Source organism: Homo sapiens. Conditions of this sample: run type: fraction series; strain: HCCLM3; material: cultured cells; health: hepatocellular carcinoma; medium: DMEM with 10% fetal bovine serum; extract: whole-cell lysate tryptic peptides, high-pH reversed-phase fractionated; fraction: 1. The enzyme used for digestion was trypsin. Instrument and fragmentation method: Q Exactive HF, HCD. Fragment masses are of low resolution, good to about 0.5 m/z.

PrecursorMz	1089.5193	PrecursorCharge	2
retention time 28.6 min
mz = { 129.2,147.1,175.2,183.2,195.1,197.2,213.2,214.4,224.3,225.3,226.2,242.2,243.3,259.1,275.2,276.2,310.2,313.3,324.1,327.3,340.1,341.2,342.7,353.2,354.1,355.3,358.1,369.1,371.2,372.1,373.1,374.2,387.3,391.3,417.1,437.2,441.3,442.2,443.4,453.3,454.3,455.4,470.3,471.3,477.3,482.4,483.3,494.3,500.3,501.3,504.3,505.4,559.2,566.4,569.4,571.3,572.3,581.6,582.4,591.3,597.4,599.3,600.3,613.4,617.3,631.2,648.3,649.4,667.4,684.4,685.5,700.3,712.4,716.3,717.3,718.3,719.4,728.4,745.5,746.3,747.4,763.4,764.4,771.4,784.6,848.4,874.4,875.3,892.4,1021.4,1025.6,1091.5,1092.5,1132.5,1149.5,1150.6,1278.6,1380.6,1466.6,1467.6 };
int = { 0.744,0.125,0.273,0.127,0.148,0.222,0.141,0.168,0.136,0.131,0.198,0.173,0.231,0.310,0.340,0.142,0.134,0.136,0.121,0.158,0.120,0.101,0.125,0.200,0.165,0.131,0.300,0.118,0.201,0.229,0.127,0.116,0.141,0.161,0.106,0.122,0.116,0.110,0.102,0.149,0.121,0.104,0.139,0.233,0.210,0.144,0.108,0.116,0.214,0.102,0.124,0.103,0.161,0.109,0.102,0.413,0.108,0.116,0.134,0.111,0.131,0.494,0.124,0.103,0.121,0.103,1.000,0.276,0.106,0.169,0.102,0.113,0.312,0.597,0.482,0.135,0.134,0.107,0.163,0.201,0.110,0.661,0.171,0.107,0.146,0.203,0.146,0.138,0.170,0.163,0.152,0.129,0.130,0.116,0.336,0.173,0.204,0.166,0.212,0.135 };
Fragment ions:
y1 +K: 147.1
y2 +K: 275.2
y4 +SD: 477.3
y5 +N: 591.3
y6 +G: 648.3
y7 +N(+0.98): 763.4
y8 +E: 892.4
y9 +E: 1021.4
y10 +A: 1092.5
y11 +G: 1149.5
y12 +E: 1278.6
y14 +ST: 1466.6
y19 2+: 1025.6
b2 +KL: 242.2
b3 +E: 371.2
b4 +E: 500.3
b5 +V: 599.3
b6 +L: 712.4
y1-H2O: 129.2
y7-NH3: 746.3
y8-H2O: 874.4
y11-NH3: 1132.5
b3-H2O: 353.2
b4-H2O: 482.4
a5: 571.3
a6: 684.4
a7: 771.4
b5 isotope: 600.3
y6 isotope: 649.4
y7-NH3 isotope: 747.4
y7 isotope: 764.4
y11 isotope: 1150.6
y14 isotope: 1467.6
Proposed sequence: KLEEVLSTEGAEEN(+0.98)GNSDKK [98%]
Mods: deamidation on N14 | Formula: C89H148N24O39 | Theoretical neutral mass: 2177.0336 Da | Mass error: -4.4 ppm | Explained intensity: 45% | Source protein: Protein phosphatase 1G (PPM1G, O15355)